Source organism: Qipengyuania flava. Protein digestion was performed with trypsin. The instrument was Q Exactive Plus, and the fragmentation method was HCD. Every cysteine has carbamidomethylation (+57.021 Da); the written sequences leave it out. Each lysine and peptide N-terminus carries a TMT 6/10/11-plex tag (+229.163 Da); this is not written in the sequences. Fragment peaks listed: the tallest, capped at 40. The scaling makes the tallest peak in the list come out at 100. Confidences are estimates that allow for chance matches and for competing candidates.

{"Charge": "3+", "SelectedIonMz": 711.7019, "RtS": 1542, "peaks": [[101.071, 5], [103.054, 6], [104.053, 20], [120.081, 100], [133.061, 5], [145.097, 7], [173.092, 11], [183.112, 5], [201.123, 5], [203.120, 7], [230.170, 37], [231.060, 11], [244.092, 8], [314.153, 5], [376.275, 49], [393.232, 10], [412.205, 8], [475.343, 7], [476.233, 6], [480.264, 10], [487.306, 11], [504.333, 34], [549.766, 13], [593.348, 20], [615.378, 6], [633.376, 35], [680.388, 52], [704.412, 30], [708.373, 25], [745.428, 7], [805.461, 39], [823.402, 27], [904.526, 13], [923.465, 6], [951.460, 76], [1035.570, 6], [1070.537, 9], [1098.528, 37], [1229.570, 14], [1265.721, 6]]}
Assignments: 376.275 y1 | 504.333 y2 | 633.376 y3 | 704.412 y4 | 805.461 y5 | 904.526 y6 | 1035.570 y7 | 393.232 b1 | 480.264 b2 | 593.348 b3 | 708.373 b4 | 823.402 b5 | 951.460 b6 | 1098.528 b7 | 1229.570 b8 | 487.306 y2-NH3 | 923.465 a6 | 1070.537 a7 | 145.097 int. TA-CO | 173.092 int. TA | 183.112 int. SI-H2O | 201.123 int. SI | 231.060 int. DD | 244.092 int. DQ | 101.071 immonium Q | 104.053 immonium M | 120.081 immonium F | 230.170 whole tag
Match: YSIDDQFMVTAEQK (almost certain, 99%)
Chemical formula: C89[13C]8H151N19[15N]2O30S
Mass error: -1.3 ppm
Bond coverage: 13 of 13
Protein match: Membrane protein insertase YidC (yidC, A0A5P6N795)
Organism: Qipengyuania flava
Precursor neutral mass: 2132.084 Da
Stretches of unproven order: none